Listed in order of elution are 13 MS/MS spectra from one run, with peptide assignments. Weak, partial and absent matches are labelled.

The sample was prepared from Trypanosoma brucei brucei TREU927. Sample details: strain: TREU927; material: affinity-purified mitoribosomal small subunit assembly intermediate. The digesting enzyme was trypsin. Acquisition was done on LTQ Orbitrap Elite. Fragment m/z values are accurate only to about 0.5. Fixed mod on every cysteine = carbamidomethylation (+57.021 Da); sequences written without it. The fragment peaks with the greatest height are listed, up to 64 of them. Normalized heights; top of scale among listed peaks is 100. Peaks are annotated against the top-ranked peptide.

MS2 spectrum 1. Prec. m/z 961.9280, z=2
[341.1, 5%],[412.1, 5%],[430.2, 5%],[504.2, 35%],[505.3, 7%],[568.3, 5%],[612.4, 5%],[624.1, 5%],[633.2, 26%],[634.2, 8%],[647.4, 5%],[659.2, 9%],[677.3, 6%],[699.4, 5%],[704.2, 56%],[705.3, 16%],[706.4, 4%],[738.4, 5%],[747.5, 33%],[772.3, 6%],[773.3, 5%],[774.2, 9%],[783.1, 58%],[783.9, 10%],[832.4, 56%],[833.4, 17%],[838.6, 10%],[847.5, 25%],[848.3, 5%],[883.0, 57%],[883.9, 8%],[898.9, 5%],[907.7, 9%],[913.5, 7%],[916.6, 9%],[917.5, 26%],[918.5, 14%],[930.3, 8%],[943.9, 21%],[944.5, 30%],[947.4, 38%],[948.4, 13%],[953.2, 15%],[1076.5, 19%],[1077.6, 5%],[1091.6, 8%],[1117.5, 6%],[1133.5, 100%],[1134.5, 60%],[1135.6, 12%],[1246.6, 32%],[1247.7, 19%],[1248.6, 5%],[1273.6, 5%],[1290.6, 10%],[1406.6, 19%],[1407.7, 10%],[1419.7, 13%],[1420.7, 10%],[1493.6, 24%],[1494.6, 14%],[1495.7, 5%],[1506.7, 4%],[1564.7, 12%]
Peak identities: y5 at 504.2 | y6 at 633.2 | y7 at 704.2 | y8 at 832.4 | y9 at 947.4 | y10 at 1076.5 | y11 at 1133.5 | y12 at 1246.6 | y13 at 1406.6 | y14 at 1493.6 | y14++ at 747.5 | y15 at 1564.7 | y15++ at 783.1 | y17++ at 883.0 | b5 at 430.2 | b7 at 677.3 | b13 at 1290.6 | b14 at 1419.7 | b15 at 1506.7 | y14-H2O++ at 738.4 | y16-H2O++ at 838.6 | b4-H2O at 341.1 | b5-H2O at 412.1 | b7-H2O at 659.2 | b8-H2O at 772.3 | b13-NH3 at 1273.6 | y16++ or b9 at 847.5 | precursor-H2O++ at 953.2 | y5 isotope at 505.3 | y6 isotope at 634.2 | y7 isotope at 705.3 | y8 isotope at 833.4 | y9 isotope at 948.4 | y10 isotope at 1077.6 | y11 isotope at 1134.5 | y12 isotope at 1247.7 | y13 isotope at 1407.7 | b14 isotope at 1420.7 | y14 isotope at 1494.6
Candidate: SAAEASCIGEDKAESGNAR
P(correct): 99%
Other possibilities: nothing close
Modifications: only the fixed ones
Calculated monoisotopic mass: 1921.8436 Da
Intensity explained: 79%
Bonds covered: 13 of 18

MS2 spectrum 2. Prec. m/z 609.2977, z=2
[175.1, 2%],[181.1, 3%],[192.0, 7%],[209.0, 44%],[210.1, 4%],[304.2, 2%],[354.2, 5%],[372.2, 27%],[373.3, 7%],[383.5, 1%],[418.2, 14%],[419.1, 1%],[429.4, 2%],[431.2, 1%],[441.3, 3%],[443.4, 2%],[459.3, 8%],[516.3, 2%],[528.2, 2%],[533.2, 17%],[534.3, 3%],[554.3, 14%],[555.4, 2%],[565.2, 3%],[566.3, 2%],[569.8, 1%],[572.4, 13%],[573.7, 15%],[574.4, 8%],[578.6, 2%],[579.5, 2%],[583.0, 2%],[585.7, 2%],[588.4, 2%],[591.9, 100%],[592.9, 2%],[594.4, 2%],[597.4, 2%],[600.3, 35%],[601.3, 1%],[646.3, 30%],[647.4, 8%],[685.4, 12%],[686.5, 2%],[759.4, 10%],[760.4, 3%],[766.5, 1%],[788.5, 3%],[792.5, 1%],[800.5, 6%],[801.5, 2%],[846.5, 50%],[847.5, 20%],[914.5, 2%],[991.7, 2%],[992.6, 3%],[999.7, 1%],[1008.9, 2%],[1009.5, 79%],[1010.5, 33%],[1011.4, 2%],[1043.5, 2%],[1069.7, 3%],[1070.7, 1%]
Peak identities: y2 at 304.2 | y3 at 418.2 | y4 at 533.2 | y5 at 646.3 | y6 at 759.4 | y7 at 846.5 | y8 at 1009.5 | y9++ at 573.7 | b2 at 209.0 | b3 at 372.2 | b4 at 459.3 | b5 at 572.4 | b6 at 685.4 | b7 at 800.5 | b8 at 914.5 | b9 at 1043.5 | y4-NH3 at 516.3 | y8-H2O at 991.7 | y8-NH3 at 992.6 | b3-H2O at 354.2 | b4-H2O at 441.3 | b5-H2O at 554.3 | a2 at 181.1 | precursor-H2O++ at 600.3 | b3 isotope at 373.3 | y3 isotope at 419.1 | y4 isotope at 534.3 | b5-H2O isotope at 555.4 | y5 isotope at 647.4 | b6 isotope at 686.5 | y6 isotope at 760.4 | b7 isotope at 801.5 | y7 isotope at 847.5 | y8 isotope at 1010.5
Candidate: AHYSLIDNER
P(correct): 99%
Other possibilities: nothing close
Modifications: none
Calculated monoisotopic mass: 1216.5836 Da
Intensity explained: 74%
Bonds covered: 9 of 9

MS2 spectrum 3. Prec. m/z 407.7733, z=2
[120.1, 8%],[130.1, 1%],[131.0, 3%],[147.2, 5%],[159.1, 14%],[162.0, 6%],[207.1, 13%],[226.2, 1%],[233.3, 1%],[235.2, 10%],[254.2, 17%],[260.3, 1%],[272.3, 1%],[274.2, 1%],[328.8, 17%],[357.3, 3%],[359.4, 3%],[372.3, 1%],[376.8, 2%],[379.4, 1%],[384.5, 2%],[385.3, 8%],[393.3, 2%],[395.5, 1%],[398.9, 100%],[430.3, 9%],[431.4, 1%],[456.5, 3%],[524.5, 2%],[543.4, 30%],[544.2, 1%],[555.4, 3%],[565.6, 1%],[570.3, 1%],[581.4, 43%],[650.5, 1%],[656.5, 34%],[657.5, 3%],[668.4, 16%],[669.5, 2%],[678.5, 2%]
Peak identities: y1 at 147.2 | y3 at 359.4 | y4 at 430.3 | y5 at 543.4 | y6 at 656.5 | y6++ at 328.8 | b2 at 159.1 | b4 at 385.3 | b5 at 456.5 | b6 at 555.4 | b7 at 668.4 | b3-H2O at 254.2 | a2 at 131.0 | a4 at 357.3 | precursor-H2O++ at 398.9 | y4 isotope at 431.4 | y6 isotope at 657.5 | b7 isotope at 669.5
Candidate: GTIIAVIK
P(correct): 99%
Other possibilities: nothing close
Modifications: none
Calculated monoisotopic mass: 813.5324 Da
Intensity explained: 72%
Bonds covered: 6 of 7

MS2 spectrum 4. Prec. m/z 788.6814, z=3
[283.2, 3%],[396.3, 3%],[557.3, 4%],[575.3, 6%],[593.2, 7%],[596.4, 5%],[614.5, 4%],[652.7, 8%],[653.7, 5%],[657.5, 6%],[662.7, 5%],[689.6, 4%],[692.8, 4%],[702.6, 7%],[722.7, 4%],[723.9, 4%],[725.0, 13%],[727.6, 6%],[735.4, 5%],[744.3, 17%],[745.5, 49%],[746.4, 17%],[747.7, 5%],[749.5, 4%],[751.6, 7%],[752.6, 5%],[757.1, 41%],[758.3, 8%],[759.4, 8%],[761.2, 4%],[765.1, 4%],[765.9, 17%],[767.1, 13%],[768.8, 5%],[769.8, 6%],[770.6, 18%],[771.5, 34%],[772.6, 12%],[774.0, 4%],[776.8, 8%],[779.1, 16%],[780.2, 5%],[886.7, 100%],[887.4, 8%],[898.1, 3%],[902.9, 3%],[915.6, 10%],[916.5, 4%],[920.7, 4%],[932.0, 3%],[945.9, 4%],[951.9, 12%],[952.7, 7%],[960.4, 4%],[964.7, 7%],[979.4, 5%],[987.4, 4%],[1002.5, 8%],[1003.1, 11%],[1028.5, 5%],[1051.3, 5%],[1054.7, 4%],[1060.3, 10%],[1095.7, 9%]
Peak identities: y5 at 596.4 | y11++ at 702.6 | y15++ at 886.7 | y16++ at 951.9 | y18++ at 1060.3 | y19++ at 1095.7 | b6 at 593.2 | b14++ at 745.5 | b6-H2O at 575.3
Candidate: SSADTMPTAVTYHQM(+15.99)MNTYAK
P(correct): 75%
Other possibilities: SSADTMPTAVTYHQMM(+15.99)NTYAK (confidence 20%)

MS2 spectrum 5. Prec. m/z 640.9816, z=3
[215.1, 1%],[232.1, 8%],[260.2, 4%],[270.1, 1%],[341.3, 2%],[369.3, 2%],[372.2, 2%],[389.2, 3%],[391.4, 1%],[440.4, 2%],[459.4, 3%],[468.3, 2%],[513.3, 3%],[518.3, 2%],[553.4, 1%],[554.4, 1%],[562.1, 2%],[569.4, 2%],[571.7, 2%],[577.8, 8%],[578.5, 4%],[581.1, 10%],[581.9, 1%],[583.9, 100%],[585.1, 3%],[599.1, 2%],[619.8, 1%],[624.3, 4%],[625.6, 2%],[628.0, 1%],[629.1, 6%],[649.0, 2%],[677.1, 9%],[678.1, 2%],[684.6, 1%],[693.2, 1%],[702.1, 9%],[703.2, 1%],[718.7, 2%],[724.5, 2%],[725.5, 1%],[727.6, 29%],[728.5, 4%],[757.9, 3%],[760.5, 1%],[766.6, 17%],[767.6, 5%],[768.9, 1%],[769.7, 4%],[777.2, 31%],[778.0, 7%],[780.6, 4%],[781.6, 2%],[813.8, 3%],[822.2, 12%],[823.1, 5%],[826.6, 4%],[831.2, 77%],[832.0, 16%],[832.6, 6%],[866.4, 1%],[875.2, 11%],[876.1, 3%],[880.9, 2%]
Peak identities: y11++ at 677.1 | y12++ at 727.6 | y13++ at 777.2 | y14++ at 826.6 | y15++ at 875.2 | y15+++ at 583.9 | b4 at 369.3 | b5 at 468.3 | b6 at 569.4 | b14++ at 757.9 | y3-H2O at 389.2
Candidate: GDPVVTGYRDHGLFMTR
P(correct): 99%
Other possibilities: nothing close
Modifications: none
Calculated monoisotopic mass: 1919.9312 Da
Intensity explained: 42%
Bonds covered: 6 of 16

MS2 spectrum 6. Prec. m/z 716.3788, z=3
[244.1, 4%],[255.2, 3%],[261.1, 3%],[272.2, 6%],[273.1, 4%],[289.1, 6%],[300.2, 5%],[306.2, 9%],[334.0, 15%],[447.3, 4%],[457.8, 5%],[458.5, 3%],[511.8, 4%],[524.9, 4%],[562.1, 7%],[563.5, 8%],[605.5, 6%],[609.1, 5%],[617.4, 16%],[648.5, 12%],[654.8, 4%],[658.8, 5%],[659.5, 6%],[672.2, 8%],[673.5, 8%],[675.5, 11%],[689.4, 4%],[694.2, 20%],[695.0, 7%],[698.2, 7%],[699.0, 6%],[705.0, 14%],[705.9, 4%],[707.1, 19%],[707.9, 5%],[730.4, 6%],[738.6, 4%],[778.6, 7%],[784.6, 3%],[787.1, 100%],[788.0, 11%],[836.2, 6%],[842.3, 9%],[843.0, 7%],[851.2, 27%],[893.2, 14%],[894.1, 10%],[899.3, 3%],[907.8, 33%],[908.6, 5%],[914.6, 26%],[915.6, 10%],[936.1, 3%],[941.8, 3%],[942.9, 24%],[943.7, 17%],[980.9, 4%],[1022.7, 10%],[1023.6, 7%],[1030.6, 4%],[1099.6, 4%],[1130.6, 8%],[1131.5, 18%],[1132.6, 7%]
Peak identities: y6 at 673.5 | y7 at 730.4 | y9 at 914.6 | y9++ at 457.8 | y11++ at 563.5 | y15++ at 787.1 | y16++ at 851.2 | y17++ at 907.8 | b2 at 334.0 | b3 at 447.3 | b5 at 672.2 | b8 at 1022.7 | b10++ at 617.4 | a2 at 306.2 | y9 isotope at 915.6 | b8 isotope at 1023.6
Candidate: WFIQPGRHPNPSGLTLNGR
P(correct): 99%
Other possibilities: nothing close
Modifications: none
Calculated monoisotopic mass: 2146.1184 Da
Intensity explained: 45%
Bonds covered: 8 of 18

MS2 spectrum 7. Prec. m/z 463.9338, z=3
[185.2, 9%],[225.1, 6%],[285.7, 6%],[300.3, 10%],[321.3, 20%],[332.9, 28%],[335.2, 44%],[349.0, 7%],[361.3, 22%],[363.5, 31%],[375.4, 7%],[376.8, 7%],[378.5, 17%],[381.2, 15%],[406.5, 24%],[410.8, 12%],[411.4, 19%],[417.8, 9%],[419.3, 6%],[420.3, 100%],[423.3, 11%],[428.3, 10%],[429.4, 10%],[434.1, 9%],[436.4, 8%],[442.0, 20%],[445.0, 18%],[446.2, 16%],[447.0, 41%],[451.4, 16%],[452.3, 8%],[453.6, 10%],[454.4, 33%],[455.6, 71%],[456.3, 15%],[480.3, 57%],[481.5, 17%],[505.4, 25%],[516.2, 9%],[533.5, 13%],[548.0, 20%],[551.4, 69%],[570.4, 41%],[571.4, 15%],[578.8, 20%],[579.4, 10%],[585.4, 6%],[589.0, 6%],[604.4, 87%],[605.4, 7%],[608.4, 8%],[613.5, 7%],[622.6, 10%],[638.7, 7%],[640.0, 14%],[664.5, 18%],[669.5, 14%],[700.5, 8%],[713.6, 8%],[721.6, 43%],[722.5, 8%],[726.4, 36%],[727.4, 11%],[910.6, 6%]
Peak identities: y3 at 381.2 | y4 at 480.3 | y5 at 551.4 | y6 at 664.5 | y6++ at 332.9 | y7 at 721.6 | y7++ at 361.3 | y8++ at 410.8 | b6 at 570.4 | b6++ at 285.7 | b7 at 669.5 | b7++ at 335.2 | b8 at 726.4 | b9++ at 420.3 | b10 at 910.6 | b11++ at 505.4 | b12++ at 578.8 | b13++ at 622.6 | y5-H2O at 533.5 | b10-H2O++ at 447.0 | b13-H2O++ at 613.5 | b10++ or b5 at 455.6 | b6 isotope at 571.4 | y7 isotope at 722.5 | b8 isotope at 727.4
Candidate: RAGAVDVGLAVFSK
P(correct): 99%
Other possibilities: nothing close
Modifications: none
Calculated monoisotopic mass: 1388.7776 Da
Intensity explained: 57%
Bonds covered: 8 of 13

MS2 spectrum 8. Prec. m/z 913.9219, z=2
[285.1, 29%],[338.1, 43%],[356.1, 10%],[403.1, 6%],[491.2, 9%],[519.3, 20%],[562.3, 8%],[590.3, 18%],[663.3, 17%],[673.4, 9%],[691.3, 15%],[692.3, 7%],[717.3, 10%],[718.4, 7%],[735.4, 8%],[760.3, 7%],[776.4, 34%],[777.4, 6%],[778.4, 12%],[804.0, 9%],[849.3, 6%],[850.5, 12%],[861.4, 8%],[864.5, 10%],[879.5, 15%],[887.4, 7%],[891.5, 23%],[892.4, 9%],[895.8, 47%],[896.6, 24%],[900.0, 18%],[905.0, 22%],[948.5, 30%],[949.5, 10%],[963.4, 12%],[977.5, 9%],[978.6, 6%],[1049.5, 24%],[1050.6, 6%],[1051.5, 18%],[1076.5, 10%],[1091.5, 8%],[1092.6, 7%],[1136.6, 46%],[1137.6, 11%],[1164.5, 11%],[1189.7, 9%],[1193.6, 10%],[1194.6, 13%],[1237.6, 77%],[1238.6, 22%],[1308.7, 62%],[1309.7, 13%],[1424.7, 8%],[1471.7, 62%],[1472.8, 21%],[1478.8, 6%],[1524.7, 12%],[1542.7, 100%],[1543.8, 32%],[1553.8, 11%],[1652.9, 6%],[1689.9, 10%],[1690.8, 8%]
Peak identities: y3 at 403.1 | y5 at 663.3 | y6 at 776.4 | y7 at 891.5 | y8 at 948.5 | y9 at 1049.5 | y10 at 1136.6 | y11 at 1237.6 | y12 at 1308.7 | y13 at 1471.7 | y14 at 1542.7 | y15 at 1689.9 | b2 at 285.1 | b3 at 356.1 | b4 at 519.3 | b5 at 590.3 | b6 at 691.3 | b7 at 778.4 | b8 at 879.5 | b10 at 1051.5 | b11 at 1164.5 | b13 at 1424.7 | b14 at 1553.8 | b15 at 1652.9 | y14-H2O at 1524.7 | b3-H2O at 338.1 | b6-H2O at 673.4 | b7-H2O at 760.3 | b8-H2O at 861.4 | a4 at 491.2 | a5 at 562.3 | precursor-H2O++ at 905.0 | b6 isotope at 692.3 | y6 isotope at 777.4 | y7 isotope at 892.4 | y8 isotope at 949.5 | y9 isotope at 1050.6 | y10 isotope at 1137.6 | y11 isotope at 1238.6 | y12 isotope at 1309.7 | y13 isotope at 1472.8 | y14 isotope at 1543.8 | y15 isotope at 1690.8
Candidate: HFAYATSTGDIMEEVR
P(correct): 99%
Other possibilities: nothing close
Modifications: none
Calculated monoisotopic mass: 1825.8305 Da
Intensity explained: 79%
Bonds covered: 14 of 15

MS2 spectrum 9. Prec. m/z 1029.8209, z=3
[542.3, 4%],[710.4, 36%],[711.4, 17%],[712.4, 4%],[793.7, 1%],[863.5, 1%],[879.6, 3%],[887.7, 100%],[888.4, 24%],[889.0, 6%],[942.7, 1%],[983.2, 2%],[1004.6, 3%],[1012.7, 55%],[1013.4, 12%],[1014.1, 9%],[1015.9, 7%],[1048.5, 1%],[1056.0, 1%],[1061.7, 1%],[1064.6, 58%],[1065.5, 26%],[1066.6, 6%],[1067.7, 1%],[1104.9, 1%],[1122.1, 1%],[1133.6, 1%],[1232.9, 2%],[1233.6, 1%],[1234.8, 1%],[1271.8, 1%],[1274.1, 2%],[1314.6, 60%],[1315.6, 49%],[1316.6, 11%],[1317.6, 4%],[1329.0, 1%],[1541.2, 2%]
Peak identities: y4 at 542.3 | y9 at 1064.6 | y15++ at 887.7 | b10 at 1314.6 | b16++ at 1012.7 | y9 isotope at 1065.5 | b10 isotope at 1315.6
Candidate: TWEYQHTRPDPRPFPDPPVNDYFGR
P(correct): 60%
Other possibilities: anything else (confidence 40%)

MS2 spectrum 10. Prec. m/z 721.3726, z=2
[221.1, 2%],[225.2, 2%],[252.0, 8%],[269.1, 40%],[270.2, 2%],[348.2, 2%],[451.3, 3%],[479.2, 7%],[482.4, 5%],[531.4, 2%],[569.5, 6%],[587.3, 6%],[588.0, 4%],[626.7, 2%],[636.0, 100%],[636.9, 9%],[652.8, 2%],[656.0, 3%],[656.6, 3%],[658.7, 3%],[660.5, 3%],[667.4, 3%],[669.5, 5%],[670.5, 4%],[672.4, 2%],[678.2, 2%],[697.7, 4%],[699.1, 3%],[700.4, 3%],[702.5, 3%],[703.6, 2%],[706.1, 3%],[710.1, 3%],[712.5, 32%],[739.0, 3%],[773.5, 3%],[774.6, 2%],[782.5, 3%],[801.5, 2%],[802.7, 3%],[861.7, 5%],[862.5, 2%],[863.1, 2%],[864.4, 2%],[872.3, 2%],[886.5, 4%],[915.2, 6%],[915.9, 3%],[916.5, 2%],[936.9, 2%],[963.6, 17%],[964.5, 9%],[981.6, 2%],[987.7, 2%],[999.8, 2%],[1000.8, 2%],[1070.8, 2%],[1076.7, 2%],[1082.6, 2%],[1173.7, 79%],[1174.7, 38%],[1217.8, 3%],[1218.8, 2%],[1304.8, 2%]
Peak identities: y8 at 963.6 | y8++ at 482.4 | y9 at 1076.7 | y10 at 1173.7 | y10++ at 587.3 | y11++ at 656.0 | b2 at 269.1 | b4 at 479.2 | b3-H2O at 348.2 | a4 at 451.3 | precursor-H2O++ at 712.5 | y8 isotope at 964.5 | y10 isotope at 1174.7
Candidate: MHPLPWTFLGSR
P(correct): 90%
Other possibilities: nothing close
Modifications: none
Calculated monoisotopic mass: 1440.7336 Da
Intensity explained: 49%
Bonds covered: 4 of 11

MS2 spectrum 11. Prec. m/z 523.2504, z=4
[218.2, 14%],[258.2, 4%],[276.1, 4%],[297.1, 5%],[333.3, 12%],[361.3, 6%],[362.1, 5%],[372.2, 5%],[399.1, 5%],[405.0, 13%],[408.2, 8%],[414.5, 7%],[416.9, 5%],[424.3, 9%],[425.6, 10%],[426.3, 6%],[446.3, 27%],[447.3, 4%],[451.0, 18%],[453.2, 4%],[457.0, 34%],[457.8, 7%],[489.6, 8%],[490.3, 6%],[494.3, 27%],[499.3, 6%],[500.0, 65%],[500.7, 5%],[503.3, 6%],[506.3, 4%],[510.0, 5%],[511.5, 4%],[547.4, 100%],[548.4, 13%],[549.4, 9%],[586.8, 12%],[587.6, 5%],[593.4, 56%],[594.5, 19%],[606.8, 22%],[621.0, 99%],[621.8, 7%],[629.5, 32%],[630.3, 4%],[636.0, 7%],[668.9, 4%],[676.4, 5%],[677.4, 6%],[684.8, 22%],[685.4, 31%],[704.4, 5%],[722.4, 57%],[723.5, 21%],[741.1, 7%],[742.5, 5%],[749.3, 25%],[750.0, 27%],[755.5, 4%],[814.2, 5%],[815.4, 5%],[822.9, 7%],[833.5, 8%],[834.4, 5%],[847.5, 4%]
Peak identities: y2 at 218.2 | y3 at 333.3 | y4 at 446.3 | y5 at 593.4 | y6 at 722.4 | y7++ at 425.6 | y8++ at 499.3 | y13++ at 815.4 | b7 at 847.5 | b7++ at 424.3 | b8++ at 489.6 | b9++ at 547.4 | b10++ at 621.0 | b11++ at 684.8 | b11+++ at 457.0 | b12++ at 749.3 | b13++ at 822.9 | b14+++ at 586.8 | y6-H2O at 704.4 | y7-NH3 at 833.5 | y4 isotope at 447.3 | y5 isotope at 594.5 | y6 isotope at 723.5 | y7-NH3 isotope at 834.4
Candidate: VHSHWTVMDFQEFLDAK
P(correct): 99%
Other possibilities: nothing close
Modifications: none
Calculated monoisotopic mass: 2088.9727 Da
Intensity explained: 58%
Bonds covered: 10 of 16

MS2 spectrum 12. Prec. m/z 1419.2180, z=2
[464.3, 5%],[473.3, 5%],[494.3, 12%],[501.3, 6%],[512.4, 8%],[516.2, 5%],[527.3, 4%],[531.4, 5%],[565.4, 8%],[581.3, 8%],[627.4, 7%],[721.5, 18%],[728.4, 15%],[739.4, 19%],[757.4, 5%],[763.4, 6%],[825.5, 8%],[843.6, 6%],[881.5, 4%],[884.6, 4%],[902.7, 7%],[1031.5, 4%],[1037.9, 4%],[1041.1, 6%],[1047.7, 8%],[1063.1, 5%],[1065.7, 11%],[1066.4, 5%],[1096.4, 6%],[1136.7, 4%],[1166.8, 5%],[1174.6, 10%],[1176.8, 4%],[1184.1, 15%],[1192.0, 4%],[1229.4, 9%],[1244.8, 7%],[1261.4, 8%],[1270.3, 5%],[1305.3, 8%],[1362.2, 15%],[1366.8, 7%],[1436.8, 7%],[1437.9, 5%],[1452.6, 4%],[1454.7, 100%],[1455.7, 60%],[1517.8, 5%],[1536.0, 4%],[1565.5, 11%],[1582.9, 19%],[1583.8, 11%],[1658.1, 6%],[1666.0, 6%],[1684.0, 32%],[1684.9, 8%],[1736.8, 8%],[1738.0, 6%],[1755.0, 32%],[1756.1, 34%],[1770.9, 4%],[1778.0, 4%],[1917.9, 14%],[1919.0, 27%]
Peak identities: y4 at 494.3 | y5 at 565.4 | y6 at 728.4 | y7 at 843.6 | y11 at 1244.8 | y13 at 1454.7 | y14 at 1582.9 | y15 at 1684.0 | y16 at 1755.0 | y17 at 1917.9 | y18++ at 1041.1 | y24++ at 1305.3 | b8 at 757.4 | y7-H2O at 825.5 | y13-H2O at 1436.8 | y15-H2O at 1666.0 | y21-H2O++ at 1174.6 | b8-H2O at 739.4 | b9-H2O at 902.7 | b10-H2O at 1065.7 | b11-H2O at 1136.7 | b13-NH3 at 1366.8 | b17-NH3 at 1778.0 | y13-H2O isotope at 1437.9 | y13 isotope at 1455.7 | y14 isotope at 1583.8 | y15 isotope at 1684.9 | y16 isotope at 1756.1
Candidate: DIAATATLYYATKPLSNSLDYASPYK
P(correct): 90%
Other possibilities: nothing close
Modifications: none
Calculated monoisotopic mass: 2836.4171 Da
Intensity explained: 64%
Bonds covered: 12 of 25

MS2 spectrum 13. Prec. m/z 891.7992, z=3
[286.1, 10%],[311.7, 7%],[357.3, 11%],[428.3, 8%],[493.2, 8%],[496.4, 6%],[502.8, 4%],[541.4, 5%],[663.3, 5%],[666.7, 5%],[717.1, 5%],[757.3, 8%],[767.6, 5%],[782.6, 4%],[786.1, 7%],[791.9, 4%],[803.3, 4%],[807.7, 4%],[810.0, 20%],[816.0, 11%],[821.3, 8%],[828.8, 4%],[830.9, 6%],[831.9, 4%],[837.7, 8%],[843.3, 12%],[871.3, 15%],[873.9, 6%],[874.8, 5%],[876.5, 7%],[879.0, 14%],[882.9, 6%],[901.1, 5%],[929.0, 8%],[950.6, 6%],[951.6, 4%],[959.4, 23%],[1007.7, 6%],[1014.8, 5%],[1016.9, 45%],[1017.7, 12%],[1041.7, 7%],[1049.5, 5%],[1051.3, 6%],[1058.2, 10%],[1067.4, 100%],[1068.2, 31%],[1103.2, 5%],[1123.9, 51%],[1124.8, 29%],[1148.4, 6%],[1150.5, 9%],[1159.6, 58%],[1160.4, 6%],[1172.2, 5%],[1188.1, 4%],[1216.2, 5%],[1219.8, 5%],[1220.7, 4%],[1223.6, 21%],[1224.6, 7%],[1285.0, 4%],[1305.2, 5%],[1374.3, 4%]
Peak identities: y4 at 496.4 | y7 at 843.3 | y16++ at 959.4 | y17++ at 1016.9 | y18++ at 1067.4 | y19++ at 1123.9 | y22++ at 1223.6 | y22+++ at 816.0 | b3 at 286.1 | b4 at 357.3 | b5 at 428.3 | b6 at 541.4 | b8 at 757.3 | y18-H2O++ at 1058.2 | y22-H2O+++ at 810.0 | y20-H2O++ or y20-NH3++ at 1150.5
Candidate: DLGAALTDEEVVELVYIFEAAHIR
P(correct): 90%
Other possibilities: nothing close
Modifications: none
Calculated monoisotopic mass: 2672.3697 Da
Intensity explained: 47%
Bonds covered: 9 of 23